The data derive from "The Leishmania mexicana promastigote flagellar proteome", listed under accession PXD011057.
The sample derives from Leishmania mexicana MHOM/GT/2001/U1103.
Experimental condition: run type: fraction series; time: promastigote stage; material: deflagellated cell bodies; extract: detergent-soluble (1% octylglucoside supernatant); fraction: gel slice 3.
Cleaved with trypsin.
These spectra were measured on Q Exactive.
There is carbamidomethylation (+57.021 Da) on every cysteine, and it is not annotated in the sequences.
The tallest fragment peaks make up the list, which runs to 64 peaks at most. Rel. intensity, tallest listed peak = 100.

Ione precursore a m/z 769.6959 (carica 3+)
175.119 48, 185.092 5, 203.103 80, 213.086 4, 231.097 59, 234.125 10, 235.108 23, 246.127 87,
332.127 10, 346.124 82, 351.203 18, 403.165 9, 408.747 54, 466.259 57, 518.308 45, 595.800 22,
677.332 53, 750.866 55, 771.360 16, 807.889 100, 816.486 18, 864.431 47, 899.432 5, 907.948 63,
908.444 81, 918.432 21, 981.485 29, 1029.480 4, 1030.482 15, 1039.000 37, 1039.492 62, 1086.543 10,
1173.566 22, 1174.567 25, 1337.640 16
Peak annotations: y1 at 175.119, a2 at 203.103, b2-H2O at 213.086, b2 at 231.097, int(FS) at 235.108, b3 at 346.124, y7 2+ at 408.747, y8 2+ at 466.259, y4 at 518.308, y11 2+ at 595.800, y12 2+ at 677.332, y13 2+ at 750.866, y14 2+ at 807.889, y7 at 816.486, y15 2+ at 864.431, y16-NH3 2+ at 899.432, y16 2+ at 907.948, y16 2+ isotope at 908.444, y17 2+ at 981.485, y18-NH3 2+ at 1030.482, y18 2+ at 1039.000, y10-NH3 at 1086.543, y11-NH3 at 1173.566, y11-NH3 isotope at 1174.567
Top candidate: TEDFSLNFYSGDDAARPFVR - high, 99%
Chemical formula: C103H147N27O34
Explained intensity: 80%
Bond coverage: 12 of 19
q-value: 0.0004
Source protein: Uncharacterized protein (LMXM_34_4710, E9B700)
Organism: Leishmania mexicana